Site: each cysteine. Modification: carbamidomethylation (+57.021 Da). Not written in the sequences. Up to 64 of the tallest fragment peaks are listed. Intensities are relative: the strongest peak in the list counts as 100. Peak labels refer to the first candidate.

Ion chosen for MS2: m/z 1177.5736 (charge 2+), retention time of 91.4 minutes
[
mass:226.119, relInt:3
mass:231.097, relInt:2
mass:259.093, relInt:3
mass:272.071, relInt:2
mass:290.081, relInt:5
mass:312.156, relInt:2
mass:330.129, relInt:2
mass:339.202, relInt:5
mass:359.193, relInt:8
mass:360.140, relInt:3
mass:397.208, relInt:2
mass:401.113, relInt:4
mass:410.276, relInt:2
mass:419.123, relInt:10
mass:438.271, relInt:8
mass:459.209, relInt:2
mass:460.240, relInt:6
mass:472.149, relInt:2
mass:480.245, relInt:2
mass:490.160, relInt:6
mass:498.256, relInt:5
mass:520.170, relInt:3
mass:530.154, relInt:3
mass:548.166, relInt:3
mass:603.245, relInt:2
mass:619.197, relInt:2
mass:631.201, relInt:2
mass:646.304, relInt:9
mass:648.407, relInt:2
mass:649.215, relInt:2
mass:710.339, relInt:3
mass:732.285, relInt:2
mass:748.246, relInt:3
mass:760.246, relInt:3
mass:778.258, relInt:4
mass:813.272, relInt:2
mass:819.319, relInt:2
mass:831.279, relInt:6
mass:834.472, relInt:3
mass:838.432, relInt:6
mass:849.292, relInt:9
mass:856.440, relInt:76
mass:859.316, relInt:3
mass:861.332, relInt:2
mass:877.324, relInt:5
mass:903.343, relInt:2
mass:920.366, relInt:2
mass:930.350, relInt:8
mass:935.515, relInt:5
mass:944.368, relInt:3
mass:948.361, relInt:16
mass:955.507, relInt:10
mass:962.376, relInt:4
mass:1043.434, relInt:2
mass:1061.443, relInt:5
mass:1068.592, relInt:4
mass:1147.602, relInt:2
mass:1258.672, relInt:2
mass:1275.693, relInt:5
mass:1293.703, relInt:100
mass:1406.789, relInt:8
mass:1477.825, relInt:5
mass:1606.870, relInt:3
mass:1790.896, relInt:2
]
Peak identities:
mz,ion
359.193,y3 +PDK
460.240,y4 +T
646.304,y6 +GE
856.440,y8 +PI
955.507,y9 +V
1068.592,y10 +L
1293.703,y12 +PQ
1406.789,y13 +I
1477.825,y14 +A
1606.870,y15 +E
459.209,b4
877.324,b7 +CEE
948.361,b8 +A
1061.443,b9 +I
838.432,y8-H2O
1275.693,y12-H2O
312.156,b3-H2O
859.316,b7-H2O
930.350,b8-H2O
1043.434,b9-H2O
920.366,a8
226.119,internal PQ
231.097,internal TE
259.093,internal EE
272.071,internal EC-H2O
290.081,internal EC
330.129,internal EEA
339.202,internal IPQ
360.140,internal TEE
397.208,internal PIGE
401.113,internal EEC-H2O
419.123,internal EEC
438.271,internal PQLV
490.160,internal CEEA
498.256,internal PIGET
520.170,internal TEEC
548.166,internal EECE
648.407,internal PQLVPI
First choice: VTEECEEAIPQLVPIGETPDK
Est. probability: 99%
Molecular formula: C101H164N24O38S | Explained intensity: 82% | Cleavages seen: 11 of 20 | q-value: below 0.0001 | From protein: Ribosomal L1 domain-containing protein 1 (Rsl1d1, Q8BVY0) | Residues: 343-363 | Neutral mass: 2353.133 Da

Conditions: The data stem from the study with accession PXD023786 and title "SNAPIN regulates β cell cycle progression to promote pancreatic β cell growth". Biological source: Mus musculus. Sample details: strain: Min6; material: pancreatic beta cell line cells; treatment: anti-Flag pull-down; extract: Flag immunoprecipitation eluate. The proteins had been digested by trypsin. Acquisition: HCD on Orbitrap Fusion Lumos.